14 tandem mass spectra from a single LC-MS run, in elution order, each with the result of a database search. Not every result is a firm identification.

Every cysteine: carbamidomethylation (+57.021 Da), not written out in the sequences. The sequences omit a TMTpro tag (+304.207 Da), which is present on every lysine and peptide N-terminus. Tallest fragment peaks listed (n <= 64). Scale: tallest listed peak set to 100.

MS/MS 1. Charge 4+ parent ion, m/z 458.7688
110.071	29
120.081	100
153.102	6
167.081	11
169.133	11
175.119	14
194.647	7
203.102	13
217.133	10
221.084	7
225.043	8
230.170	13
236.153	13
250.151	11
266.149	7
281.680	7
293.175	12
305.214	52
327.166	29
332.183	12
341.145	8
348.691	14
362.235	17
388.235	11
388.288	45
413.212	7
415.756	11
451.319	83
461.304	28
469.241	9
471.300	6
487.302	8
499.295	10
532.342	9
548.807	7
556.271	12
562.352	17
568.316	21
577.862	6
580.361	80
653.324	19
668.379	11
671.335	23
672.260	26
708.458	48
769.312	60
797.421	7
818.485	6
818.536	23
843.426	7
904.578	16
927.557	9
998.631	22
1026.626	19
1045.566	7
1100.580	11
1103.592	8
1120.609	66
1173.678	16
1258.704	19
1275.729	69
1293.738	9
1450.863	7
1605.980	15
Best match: GHSSKM(ox)EK
Probability: 50%
Not ruled out: other (confidence 50%)
Labelled peaks:
451.319  y1+
580.361  y2+
305.214  whole tag
110.071  Imm-H
568.316  b3-H2O+
362.235  b1+
562.352  y2-H2O+
250.151  b2++
499.295  b2+
281.680  y2-H2O++
471.300  a2+

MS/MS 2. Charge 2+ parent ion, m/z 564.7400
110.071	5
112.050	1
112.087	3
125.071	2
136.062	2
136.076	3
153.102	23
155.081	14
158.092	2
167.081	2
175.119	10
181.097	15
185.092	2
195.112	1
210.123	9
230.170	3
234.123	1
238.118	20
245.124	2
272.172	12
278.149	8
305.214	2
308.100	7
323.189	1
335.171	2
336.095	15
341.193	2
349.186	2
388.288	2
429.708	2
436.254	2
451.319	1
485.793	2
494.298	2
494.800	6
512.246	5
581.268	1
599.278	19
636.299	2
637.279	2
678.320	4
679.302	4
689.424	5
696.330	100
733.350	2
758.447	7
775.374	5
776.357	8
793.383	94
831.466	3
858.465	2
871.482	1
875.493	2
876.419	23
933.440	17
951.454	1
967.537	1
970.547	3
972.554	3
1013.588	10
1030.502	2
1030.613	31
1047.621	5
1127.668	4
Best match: none found

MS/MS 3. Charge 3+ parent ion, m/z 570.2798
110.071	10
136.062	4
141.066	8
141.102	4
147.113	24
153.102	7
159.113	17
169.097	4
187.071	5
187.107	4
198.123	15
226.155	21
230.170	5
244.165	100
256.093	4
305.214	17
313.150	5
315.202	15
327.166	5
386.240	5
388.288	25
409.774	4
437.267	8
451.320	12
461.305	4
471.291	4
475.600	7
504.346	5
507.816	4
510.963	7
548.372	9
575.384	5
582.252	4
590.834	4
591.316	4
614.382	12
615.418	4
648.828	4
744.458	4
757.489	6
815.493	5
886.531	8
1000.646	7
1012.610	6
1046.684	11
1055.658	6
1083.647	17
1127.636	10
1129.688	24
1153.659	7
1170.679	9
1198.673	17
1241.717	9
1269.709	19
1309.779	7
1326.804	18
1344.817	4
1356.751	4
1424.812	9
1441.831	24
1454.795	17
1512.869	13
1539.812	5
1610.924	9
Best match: not identified

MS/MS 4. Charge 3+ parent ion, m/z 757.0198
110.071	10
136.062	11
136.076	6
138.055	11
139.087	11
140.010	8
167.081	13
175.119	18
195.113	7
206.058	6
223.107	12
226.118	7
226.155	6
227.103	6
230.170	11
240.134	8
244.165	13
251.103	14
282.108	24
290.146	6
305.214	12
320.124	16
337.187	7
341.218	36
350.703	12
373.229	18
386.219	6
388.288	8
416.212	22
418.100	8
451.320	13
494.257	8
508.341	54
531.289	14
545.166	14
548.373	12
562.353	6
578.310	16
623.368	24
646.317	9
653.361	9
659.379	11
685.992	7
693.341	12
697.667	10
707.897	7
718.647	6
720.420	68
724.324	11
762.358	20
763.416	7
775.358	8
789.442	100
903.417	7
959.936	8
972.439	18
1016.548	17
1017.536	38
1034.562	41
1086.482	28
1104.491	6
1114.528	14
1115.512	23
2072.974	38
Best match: no peptide assigned

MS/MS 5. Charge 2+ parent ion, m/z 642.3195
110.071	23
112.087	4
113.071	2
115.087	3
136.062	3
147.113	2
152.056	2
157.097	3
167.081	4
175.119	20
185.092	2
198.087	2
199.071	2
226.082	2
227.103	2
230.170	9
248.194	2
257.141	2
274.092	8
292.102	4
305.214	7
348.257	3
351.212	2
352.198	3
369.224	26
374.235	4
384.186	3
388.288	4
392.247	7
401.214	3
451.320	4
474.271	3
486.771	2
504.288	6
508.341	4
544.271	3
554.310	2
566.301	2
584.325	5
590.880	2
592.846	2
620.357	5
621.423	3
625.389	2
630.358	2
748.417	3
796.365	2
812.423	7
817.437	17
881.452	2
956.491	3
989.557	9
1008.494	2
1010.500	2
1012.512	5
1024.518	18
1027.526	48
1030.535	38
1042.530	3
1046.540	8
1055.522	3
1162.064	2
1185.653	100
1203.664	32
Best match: SVEQS(ph)PPR
Probability: 70%
Not ruled out: other (confidence 30%)
Labelled peaks:
369.224  y3+
175.119  y1+
817.437  b5-H3PO4+
305.214  whole tag
392.247  b1+
620.357  b3+
112.087  Imm-R-NH3
748.417  b4+
352.198  y3-NH3+
566.301  y5-H3PO4+
351.212  y3-H2O+

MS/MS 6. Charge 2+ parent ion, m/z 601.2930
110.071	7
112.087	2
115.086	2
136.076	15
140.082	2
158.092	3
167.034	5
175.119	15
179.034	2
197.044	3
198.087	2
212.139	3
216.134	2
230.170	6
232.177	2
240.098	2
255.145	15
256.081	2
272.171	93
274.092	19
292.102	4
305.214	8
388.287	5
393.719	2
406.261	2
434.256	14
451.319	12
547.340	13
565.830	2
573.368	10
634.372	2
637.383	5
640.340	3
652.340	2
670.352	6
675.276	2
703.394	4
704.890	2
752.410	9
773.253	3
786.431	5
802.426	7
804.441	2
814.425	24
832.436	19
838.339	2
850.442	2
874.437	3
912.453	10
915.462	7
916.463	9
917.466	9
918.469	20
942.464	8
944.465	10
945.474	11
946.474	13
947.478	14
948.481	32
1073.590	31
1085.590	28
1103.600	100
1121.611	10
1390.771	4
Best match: ELSS(ph)EPR
Probability: 85%
Not ruled out: other (confidence 15%)
Labelled peaks:
272.171  y2+
832.436  b5-H3PO4+
175.119  y1+
255.145  y2-NH3+
434.256  b1+
547.340  b2+
305.214  whole tag
670.352  y6-H3PO4+
703.394  b4-H3PO4+
158.092  y1-NH3+
112.087  Imm-R-NH3
406.261  a1+
634.372  b3+

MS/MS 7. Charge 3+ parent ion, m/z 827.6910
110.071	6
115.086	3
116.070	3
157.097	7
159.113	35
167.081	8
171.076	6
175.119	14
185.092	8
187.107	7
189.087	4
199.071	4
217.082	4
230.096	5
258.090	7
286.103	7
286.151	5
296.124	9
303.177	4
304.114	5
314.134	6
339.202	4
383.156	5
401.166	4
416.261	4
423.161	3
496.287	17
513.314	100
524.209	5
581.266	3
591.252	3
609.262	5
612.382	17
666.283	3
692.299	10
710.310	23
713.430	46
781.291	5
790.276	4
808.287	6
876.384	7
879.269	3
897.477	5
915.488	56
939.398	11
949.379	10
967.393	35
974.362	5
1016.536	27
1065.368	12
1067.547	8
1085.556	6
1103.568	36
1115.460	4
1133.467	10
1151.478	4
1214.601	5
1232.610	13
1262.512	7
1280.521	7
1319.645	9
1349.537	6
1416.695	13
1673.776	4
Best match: unknown

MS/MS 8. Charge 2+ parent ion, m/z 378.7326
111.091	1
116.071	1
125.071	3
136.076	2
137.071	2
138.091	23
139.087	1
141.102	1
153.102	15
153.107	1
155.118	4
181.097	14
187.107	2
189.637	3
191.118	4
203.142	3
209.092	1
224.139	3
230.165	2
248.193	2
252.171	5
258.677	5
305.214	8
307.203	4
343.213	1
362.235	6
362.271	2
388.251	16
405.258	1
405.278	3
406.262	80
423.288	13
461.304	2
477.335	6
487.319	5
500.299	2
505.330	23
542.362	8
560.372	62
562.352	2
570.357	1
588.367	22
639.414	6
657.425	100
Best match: no peptide assigned

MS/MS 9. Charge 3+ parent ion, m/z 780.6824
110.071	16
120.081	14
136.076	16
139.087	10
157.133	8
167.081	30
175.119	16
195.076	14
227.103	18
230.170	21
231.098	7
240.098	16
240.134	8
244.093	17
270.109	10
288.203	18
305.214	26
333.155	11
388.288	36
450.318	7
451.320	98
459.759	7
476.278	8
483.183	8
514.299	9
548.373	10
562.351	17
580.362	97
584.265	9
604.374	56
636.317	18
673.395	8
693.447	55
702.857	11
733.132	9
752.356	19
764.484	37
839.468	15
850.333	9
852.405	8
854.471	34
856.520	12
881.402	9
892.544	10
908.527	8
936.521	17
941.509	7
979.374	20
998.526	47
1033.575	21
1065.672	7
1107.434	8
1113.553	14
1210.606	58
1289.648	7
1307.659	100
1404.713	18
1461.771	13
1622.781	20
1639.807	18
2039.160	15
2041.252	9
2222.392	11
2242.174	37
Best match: no confident match

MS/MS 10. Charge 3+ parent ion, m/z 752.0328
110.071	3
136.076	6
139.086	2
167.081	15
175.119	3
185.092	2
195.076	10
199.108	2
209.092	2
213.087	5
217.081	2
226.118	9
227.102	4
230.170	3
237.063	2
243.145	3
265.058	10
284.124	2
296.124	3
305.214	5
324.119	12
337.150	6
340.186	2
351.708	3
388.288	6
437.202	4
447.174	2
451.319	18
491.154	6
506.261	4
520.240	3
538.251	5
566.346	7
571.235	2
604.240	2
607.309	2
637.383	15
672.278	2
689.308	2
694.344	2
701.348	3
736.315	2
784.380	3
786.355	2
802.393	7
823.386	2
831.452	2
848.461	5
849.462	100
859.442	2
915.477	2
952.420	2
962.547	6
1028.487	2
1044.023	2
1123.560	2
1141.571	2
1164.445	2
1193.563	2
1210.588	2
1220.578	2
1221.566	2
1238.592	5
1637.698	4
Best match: not identified

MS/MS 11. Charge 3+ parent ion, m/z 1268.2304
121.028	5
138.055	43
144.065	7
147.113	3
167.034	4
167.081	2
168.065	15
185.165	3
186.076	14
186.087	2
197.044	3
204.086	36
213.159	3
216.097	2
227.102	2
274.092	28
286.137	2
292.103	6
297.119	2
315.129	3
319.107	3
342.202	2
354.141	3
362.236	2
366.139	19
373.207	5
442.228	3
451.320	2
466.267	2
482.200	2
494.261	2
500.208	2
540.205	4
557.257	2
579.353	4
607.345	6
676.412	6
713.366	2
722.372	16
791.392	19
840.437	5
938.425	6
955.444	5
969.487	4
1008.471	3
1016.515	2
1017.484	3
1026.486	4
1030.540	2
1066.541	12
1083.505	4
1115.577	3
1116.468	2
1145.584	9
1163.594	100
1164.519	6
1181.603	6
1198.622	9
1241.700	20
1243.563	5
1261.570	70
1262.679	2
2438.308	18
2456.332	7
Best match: none found

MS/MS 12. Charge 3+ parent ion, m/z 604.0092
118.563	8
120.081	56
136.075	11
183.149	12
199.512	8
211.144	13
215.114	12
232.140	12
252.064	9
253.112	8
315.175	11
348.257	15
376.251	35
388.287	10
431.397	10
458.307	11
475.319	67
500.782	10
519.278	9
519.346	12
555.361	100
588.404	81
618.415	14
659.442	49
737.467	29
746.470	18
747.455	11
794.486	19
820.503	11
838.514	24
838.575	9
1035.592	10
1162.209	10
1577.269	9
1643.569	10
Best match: AVLASQTS(ph)LPLLGR
Probability: 95%
Labelled peaks:
555.361  y5+
588.404  b3+
475.319  b2+
659.442  b4+
376.251  b1+
737.467  y7-H3PO4+
838.514  y8-H3PO4+
746.470  b5+
348.257  a1+
211.144  int LP
183.149  int LP-CO
232.140  y2+
215.114  y2-NH3+
458.307  y4+

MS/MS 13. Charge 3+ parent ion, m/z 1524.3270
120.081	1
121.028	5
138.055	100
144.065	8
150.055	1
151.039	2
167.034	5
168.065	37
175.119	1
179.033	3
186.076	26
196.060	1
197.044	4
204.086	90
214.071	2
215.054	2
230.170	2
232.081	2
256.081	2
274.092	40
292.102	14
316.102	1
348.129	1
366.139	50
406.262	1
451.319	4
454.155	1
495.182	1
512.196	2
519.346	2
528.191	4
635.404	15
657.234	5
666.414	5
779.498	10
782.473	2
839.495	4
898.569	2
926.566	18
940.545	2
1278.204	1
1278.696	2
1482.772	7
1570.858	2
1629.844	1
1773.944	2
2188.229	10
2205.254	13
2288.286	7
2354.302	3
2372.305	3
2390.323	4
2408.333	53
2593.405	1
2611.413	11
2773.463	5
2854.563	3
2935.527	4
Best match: no reliable match

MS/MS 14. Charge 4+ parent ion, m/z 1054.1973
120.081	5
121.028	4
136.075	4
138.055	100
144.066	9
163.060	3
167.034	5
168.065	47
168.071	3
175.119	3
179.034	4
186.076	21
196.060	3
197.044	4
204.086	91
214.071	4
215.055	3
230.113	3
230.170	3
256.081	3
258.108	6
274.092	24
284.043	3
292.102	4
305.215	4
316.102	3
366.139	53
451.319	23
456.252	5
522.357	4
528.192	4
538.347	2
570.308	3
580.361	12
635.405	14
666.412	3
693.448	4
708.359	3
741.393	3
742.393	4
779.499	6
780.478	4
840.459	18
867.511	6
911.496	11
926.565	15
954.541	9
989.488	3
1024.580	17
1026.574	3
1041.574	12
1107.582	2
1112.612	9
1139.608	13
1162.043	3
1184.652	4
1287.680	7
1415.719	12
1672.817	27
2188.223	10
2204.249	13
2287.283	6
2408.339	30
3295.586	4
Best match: none found

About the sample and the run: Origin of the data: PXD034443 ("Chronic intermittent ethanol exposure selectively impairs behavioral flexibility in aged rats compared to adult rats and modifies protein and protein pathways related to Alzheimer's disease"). Organism(s): Rattus norvegicus. Recorded for this sample: material: hippocampus; time: young adult (8 weeks old at start); extract: phosphopeptide enrichment; tmt mix: ethanol gavage and water gavage rats; fraction: 3. Peptides were generated by digestion with trypsin. MS instrument: Q Exactive HF.